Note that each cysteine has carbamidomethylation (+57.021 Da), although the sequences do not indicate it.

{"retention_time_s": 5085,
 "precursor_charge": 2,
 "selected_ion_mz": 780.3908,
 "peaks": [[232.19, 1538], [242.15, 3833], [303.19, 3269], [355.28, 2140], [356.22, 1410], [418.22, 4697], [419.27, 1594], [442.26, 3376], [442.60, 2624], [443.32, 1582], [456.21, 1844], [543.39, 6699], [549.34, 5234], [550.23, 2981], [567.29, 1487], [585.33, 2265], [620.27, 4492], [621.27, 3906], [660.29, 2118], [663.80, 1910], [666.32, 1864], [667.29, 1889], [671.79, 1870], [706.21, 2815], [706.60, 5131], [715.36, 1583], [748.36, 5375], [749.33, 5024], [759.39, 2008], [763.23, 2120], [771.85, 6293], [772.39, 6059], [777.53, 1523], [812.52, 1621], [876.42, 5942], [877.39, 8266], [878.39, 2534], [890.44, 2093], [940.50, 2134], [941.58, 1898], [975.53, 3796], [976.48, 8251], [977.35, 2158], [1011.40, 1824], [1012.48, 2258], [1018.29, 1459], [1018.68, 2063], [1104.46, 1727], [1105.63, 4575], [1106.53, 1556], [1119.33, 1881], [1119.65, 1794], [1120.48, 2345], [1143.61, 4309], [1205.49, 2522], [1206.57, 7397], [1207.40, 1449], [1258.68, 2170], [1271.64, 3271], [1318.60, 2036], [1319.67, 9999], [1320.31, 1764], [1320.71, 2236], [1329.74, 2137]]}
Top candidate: LQLTEVQQAMDAGR (high, 99%)
Matched intensity: 30%
Cleavages seen: 11 of 13
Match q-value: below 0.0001
Interpreted peaks:
y2 +GR: 232.19
y3 +A: 303.19
y4 +D: 418.22
y5 +M: 549.34
y6 +A: 620.27
y7 +Q: 748.36
y8 +Q: 876.42
y9 +V: 975.53
y10 +E: 1104.46
y11 +T: 1205.49
y12 +L: 1318.60
b2 +LQ: 242.15
b3 +L: 355.28
b4 +T: 456.21
b5 +E: 585.33
b7 +VQ: 812.52
b8 +Q: 940.50
b5-H2O: 567.29
b6-H2O: 666.32
b6-NH3: 667.29
y4 M+1: 419.27

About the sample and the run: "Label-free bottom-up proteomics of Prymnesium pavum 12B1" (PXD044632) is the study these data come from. Source species: Prymnesium parvum. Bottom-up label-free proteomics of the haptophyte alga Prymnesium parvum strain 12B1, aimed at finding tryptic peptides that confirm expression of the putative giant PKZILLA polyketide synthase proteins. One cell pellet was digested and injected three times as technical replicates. Sample details: strain: 12B1; material: lyophilized cell pellet; extract: tryptic peptides (urea/SDS lysate). Digestion: trypsin. Instrument: Orbitrap Fusion (fragmentation by CID). Fragment masses are of low resolution, good to about 0.5 m/z.